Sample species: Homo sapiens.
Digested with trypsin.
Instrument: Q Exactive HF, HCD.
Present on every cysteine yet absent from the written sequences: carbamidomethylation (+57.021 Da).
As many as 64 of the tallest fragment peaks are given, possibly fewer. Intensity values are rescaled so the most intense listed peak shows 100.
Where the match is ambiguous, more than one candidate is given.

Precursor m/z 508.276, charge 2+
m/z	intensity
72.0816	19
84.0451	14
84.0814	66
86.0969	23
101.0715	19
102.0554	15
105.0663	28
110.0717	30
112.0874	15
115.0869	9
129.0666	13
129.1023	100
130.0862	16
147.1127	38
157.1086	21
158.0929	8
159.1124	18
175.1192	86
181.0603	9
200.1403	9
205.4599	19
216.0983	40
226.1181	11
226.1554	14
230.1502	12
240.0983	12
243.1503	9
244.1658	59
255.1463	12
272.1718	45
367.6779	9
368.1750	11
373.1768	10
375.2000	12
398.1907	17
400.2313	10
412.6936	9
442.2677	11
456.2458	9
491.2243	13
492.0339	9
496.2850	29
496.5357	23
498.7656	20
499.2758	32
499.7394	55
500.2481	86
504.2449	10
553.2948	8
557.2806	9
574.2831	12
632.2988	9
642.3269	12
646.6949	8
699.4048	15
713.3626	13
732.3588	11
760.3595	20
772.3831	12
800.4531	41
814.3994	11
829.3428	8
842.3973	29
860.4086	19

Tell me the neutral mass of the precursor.
1014.537 Da [(m/z − 1.00728) × 2].

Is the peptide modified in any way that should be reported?
None.

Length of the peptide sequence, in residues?
9 residues long.

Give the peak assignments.
| m/z | ion |
|---|---|
| 84.0451 | Imm-E-H2O |
| 84.0814 | Imm-K-NH3 |
| 101.0715 | Imm-Q |
| 102.0554 | Imm-E |
| 129.1023 | y1-H2O+ |
| 130.0862 | y1-NH3+ |
| 147.1127 | y1+ |
| 216.0983 | b2+ |
| 226.1554 | y2-H2O+ |
| 244.1658 | y2+ |
| 442.2677 | y4+ |
| 456.2458 | y8-NH3++ |
| 553.2948 | y5-H2O+ |
| 574.2831 | b5+ |
| 699.4048 | y6+ |
| 772.3831 | b7+ |
| 800.4531 | y7+ |

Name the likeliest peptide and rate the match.
SQTKEPTPK, confident, 98%

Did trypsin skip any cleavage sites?
Cleavage was missed after K4, for a total of 1.

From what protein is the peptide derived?
DNA (cytosine-5)-methyltransferase 1 (DNMT1, P26358), residues 247 to 255.

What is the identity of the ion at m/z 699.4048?
The identity of the m/z 699.4048 peak is y6+: the last 6 residues (KEPTPK), charge 1+.